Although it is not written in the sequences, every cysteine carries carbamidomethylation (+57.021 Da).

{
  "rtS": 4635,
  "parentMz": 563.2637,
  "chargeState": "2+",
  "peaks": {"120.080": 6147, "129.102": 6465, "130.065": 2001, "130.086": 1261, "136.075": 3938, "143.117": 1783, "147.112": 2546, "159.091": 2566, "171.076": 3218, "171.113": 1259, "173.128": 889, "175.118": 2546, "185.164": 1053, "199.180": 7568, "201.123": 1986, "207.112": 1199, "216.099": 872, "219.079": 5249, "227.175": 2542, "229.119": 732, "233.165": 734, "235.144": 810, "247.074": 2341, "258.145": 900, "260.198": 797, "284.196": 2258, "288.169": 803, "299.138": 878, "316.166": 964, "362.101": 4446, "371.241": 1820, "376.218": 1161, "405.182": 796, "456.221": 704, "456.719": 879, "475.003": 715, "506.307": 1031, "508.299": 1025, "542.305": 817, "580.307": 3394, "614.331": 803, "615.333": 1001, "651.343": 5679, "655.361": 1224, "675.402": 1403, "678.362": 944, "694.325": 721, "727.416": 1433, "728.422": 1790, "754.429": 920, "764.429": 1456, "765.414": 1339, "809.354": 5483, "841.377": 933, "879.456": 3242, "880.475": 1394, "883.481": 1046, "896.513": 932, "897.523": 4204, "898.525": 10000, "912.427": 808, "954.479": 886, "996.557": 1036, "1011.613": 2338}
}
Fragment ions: 120.080 -> immonium F, 129.102 -> y1-H2O, 130.086 -> y1-NH3, 147.112 -> y1, 219.079 -> a2, 247.074 -> b2, 258.145 -> y2-NH3, 362.101 -> b3, 376.218 -> y3, 580.307 -> y5, 651.343 -> y6, 764.429 -> y7, 879.456 -> y8
Likeliest peptide: DMDIAGFTQK - 0.99
Formula: C48H76N12O17S; Theoretical neutral mass: 1124.5172 Da; Backbone bonds with an ion: 6 of 9; Precursor neutral mass: 1124.513 Da
Likely also present: KTYGEILEVFHPVR, 3+, precursor 563.31. Ions: 175.118 -> y1, 371.241 -> y3, 508.299 -> y4, 655.361 -> y5, 754.429 -> y6, 883.481 -> y7, 996.557 -> y8

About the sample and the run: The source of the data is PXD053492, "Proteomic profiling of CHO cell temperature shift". Sample species: Cricetulus griseus. The sample: strain: CHO-K1 (monoclonal antibody producing); material: cells; medium: SFM-II; treatment: temperature shift to 31 °C. Enzymatic digestion was performed using trypsin. Fragment spectra were generated by HCD and measured on Orbitrap Eclipse.